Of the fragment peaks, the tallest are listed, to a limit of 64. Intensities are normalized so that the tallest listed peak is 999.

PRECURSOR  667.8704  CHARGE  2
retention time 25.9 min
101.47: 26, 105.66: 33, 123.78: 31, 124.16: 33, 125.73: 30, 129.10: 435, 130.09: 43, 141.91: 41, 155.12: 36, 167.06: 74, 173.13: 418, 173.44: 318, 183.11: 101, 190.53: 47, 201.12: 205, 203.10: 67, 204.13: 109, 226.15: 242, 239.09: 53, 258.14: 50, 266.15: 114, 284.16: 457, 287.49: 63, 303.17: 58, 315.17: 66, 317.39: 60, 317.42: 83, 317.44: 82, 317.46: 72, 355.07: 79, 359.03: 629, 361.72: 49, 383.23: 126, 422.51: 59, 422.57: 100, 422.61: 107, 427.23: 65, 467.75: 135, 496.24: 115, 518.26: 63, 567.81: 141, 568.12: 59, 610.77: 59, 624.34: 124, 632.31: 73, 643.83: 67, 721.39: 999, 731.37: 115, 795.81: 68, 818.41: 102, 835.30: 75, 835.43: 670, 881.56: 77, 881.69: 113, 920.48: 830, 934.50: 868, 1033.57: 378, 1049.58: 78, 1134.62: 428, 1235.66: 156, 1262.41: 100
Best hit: VTTVVNPKYEGK (confident, 99%)
Modifications: none; Formula: C60H99N15O19; Share of listed intensity explained: 61%; Cleavages seen: 9 of 11; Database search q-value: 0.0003; From protein: Integrin beta-1 (ITGB1, P05556); Position in protein: 787-798; Protein's organism: Homo sapiens; Measured neutral mass: 1333.726 Da; Stretches of unproven order: Y9-E10, G11-K12
Marked peaks:
y(6): 721.39
y(8): 934.50
y(7): 835.43
b(3)-H2O: 284.16
y(1)-H2O: 129.10
y(10): 1134.62
a(2): 173.13
y(9): 1033.57
int. PK: 226.15
b(2): 201.12
y(11): 1235.66
y(10)++: 567.81
y(8)++: 467.75
b(4)-H2O: 383.23
y(5): 624.34
y(4): 496.24
y(2): 204.13
y(7)-NH3: 818.41
b(2)-H2O: 183.11
int. TT: 203.10
y(3)-H2O: 315.17
int. PKYE: 518.26
y(1)-NH3: 130.09

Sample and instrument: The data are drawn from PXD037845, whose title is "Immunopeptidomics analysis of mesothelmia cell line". Taxon: Homo sapiens. Peptides analyzed as is, no protease digest. The experiment used Orbitrap Fusion as its mass spectrometer.